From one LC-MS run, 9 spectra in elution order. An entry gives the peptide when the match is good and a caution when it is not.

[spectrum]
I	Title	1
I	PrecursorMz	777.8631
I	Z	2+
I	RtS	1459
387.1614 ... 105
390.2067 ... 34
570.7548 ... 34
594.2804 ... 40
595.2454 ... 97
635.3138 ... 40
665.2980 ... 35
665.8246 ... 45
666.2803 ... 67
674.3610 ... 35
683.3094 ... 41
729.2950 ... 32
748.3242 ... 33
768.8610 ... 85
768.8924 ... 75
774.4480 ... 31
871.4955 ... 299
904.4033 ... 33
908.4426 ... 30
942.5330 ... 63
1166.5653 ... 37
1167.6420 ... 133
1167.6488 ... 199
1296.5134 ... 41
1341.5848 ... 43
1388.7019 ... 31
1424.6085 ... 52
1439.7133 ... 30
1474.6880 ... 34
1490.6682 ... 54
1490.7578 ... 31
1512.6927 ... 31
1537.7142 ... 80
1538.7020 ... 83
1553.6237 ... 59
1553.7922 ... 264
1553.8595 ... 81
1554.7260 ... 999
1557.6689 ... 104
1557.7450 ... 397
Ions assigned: 1166.5653: y9; 1439.7133: y12 +TAT; 729.2950: b7-H2O; 768.8610: p-H2O 2+; 1554.7260: p
Peptide candidates:
- DTATDKDYLDIER	0.50
- none of these	0.50

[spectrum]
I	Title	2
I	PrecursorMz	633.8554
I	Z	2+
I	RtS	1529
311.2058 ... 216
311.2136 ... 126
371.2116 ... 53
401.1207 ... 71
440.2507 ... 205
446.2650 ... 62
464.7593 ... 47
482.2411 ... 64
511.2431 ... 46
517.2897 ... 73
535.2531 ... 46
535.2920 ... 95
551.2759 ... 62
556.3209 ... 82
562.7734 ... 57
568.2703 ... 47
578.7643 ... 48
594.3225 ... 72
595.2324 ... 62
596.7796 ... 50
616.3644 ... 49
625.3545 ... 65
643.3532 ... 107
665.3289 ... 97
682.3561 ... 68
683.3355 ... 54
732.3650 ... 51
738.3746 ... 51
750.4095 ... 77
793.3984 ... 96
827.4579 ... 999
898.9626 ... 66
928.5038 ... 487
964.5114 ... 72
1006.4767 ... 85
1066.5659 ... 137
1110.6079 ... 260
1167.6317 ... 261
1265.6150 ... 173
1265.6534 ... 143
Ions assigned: 446.2650: y4; 517.2897: y5 +A; 616.3644: y6 +V; 827.4579: y8 +PN; 928.5038: y9 +T; 464.7593: y9 2+; 1110.6079: y11 +T(-h2o)V; 1167.6317: y12 +G; 440.2507: b5; 750.4095: b8 +PNV
Peptide candidates:
- VGT(-h2o)VTPNVAEAVK	0.85
- none of these	0.15
Mods: dehydration on T3
Precursor mass error: -1.3 ppm
From protein: Large ribosomal subunit protein uL1 (rplA, P0A7L2)

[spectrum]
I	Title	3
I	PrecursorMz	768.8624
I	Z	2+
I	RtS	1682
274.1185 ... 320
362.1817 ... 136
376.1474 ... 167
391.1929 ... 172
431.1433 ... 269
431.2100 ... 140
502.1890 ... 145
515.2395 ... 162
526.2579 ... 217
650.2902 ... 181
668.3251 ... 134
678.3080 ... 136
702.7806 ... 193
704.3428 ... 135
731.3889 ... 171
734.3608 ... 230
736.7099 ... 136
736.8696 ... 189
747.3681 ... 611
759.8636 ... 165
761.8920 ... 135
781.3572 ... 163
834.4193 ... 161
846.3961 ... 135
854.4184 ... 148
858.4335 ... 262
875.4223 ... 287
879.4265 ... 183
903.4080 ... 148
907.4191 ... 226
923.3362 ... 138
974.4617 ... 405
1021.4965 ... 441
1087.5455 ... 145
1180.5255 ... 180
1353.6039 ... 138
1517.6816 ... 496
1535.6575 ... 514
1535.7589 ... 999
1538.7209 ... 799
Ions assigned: 391.1929: y3 +TDR; 747.3681: y6 +NEI; 875.4223: y7 +Q; 515.2395: b6; 759.8636: p-H2O 2+
Peptide candidates:
- AIDGGTFQNEITDR	0.70
- none of these	0.30

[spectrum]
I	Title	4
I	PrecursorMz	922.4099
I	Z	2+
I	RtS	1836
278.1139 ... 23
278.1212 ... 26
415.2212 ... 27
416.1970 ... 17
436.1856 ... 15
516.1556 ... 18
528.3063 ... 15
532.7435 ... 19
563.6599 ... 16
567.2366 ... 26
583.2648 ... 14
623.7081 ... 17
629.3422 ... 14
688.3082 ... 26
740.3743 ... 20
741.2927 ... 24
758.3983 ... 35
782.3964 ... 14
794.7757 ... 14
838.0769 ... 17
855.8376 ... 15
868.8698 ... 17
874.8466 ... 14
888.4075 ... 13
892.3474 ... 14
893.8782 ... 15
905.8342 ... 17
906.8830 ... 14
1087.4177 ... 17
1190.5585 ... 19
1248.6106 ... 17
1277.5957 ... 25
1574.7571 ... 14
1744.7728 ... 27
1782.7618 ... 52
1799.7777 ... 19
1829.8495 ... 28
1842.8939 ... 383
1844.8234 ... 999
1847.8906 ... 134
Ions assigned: 278.1139: y2 +VC(cam); 436.1856: y4 +AS; 567.2366: y5 +M; 741.2927: y7 +SS; 1744.7728: y17; 415.2212: b4; 528.3063: b5 +I; 758.3983: b7 +TE; 1190.5585: b12; 1277.5957: b13 +S; 740.3743: b7-H2O
Peptide candidates:
- VVSEITESNGSSSMASVC(cam)	0.90
Mods: carbamidomethylation on C18
Precursor mass error: +4.2 ppm
From protein: Polyribonucleotide nucleotidyltransferase (pnp, Q8X9M3)

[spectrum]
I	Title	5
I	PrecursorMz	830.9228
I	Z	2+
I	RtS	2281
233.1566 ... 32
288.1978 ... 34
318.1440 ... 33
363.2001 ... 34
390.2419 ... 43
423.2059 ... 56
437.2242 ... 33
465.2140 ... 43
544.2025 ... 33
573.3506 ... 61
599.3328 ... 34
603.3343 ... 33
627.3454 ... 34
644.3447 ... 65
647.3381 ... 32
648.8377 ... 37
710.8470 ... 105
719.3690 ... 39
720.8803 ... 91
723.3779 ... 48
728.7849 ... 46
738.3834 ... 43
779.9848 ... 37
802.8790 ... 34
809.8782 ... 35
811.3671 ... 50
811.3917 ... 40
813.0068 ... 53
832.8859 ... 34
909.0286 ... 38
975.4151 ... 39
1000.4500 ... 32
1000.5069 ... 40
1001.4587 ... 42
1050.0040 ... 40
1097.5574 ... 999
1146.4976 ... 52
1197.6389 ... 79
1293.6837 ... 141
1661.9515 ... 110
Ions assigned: 1000.5069: y9; 1097.5574: y10 +P; 1293.6837: y12 +PV; 647.3381: y12 2+; 720.8803: y13 2+ +F; 465.2140: b4
Peptide candidates:
- GYFPVPPVDSAQDIR	0.90
Mods: none
Precursor mass error: +3.2 ppm
From protein: Glutamine synthetase (glnA, P0A9C7)

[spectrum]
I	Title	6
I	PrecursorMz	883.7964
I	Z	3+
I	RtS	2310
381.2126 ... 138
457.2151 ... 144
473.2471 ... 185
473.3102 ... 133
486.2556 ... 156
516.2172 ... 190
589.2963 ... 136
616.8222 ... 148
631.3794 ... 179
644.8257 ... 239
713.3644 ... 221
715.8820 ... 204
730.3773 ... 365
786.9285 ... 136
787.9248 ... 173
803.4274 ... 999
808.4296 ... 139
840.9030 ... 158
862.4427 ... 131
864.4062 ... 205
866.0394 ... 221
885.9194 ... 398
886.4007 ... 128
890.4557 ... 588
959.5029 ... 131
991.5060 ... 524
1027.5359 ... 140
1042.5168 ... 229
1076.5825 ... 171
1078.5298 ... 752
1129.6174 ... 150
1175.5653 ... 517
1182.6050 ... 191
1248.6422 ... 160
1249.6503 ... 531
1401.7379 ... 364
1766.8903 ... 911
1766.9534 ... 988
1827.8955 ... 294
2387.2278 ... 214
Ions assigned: 473.3102: y4; 631.3794: y6 +SA; 803.4274: y8 +GN(deam); 890.4557: y9 +S; 991.5060: y10 +T; 1078.5298: y11 +S; 1248.6422: y13 +GI; 1129.6174: y23 2+; 2387.2278: y24 +E; 1175.5653: b11; 644.8257: b12 2+ +L; 1401.7379: b13 +L
Peptide candidates:
- YVEAVGREGDVLLGISTSGN(deam)SANVIK	0.85
- none of these	0.15
Mods: deamidation on N20
Precursor mass error: +0.6 ppm
From protein: Phosphoheptose isomerase (gmhA, P63225)

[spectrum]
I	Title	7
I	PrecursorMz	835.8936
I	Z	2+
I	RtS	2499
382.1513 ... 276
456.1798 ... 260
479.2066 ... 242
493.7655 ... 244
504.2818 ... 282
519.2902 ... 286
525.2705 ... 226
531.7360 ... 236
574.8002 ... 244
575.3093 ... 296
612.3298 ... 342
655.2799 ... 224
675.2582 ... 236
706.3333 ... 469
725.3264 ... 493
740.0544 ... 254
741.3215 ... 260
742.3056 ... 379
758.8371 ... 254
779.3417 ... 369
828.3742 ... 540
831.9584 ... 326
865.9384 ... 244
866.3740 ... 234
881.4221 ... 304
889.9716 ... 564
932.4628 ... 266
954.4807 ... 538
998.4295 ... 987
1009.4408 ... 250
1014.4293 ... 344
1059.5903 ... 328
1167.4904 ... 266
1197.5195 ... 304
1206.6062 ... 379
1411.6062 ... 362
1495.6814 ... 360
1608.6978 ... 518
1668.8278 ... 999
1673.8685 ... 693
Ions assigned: 504.2818: y4; 575.3093: y5 +A; 706.3333: b6; 866.3740: b7 +C(cam); 1167.4904: b10 +TEA; 1411.6062: b12 +PF; 525.2705: b5-H2O
Peptide candidates:
- TEVVNYC(cam)TEAPFIQ	0.75
- none of these	0.25

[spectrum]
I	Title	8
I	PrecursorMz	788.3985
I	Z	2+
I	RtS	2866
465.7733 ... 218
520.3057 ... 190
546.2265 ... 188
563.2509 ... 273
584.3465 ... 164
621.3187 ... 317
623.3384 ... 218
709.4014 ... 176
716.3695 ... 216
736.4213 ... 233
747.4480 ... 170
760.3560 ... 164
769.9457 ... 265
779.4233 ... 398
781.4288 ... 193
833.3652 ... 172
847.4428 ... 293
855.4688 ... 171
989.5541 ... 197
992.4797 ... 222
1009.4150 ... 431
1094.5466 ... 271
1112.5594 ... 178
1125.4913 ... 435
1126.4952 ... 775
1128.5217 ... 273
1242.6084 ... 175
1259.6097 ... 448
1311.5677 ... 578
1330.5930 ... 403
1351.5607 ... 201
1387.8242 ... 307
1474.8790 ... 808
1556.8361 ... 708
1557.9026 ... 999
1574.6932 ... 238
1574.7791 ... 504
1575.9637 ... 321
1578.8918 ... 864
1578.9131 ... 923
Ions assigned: 992.4797: y10; 584.3465: b6; 1112.5594: b12; 1259.6097: b13 +F; 1094.5466: b12-H2O; 1242.6084: b13-NH3
Peptide candidates:
- SGVINLGPADSTFLAN	0.55
- none of these	0.45

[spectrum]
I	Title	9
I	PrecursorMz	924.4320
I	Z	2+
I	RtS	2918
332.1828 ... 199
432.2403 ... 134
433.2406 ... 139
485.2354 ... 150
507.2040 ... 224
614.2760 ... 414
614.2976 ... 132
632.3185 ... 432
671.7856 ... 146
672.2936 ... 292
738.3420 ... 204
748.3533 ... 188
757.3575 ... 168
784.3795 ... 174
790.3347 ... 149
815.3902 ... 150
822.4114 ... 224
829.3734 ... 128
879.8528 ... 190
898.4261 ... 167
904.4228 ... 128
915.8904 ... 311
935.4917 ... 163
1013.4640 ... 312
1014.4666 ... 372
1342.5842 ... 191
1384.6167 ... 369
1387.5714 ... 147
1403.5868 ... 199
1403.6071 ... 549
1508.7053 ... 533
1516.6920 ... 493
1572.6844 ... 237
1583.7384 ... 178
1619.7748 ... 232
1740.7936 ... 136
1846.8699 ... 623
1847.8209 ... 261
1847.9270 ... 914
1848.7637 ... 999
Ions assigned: 332.1828: y3 +LEA; 485.2354: b4; 614.2760: b5 +E; 784.3795: b7 +GL; 898.4261: b8 +N; 1403.6071: b12; 1516.6920: b13 +I; 1740.7936: b15-H2O
Peptide candidates:
- IENQEGLNNFDEILEA	0.90
Mods: none
Precursor mass error: -4.9 ppm
From protein: Pyruvate kinase I (pykF, P0AD62)

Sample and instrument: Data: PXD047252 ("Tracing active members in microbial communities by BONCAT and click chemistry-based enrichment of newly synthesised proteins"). The study's record names Saccharomyces cerevisiae and Escherichia coli str. K-12 substr. W3110. Digestion was done with trypsin. The instrument in this experiment was Bruker Daltonics timsTOF series.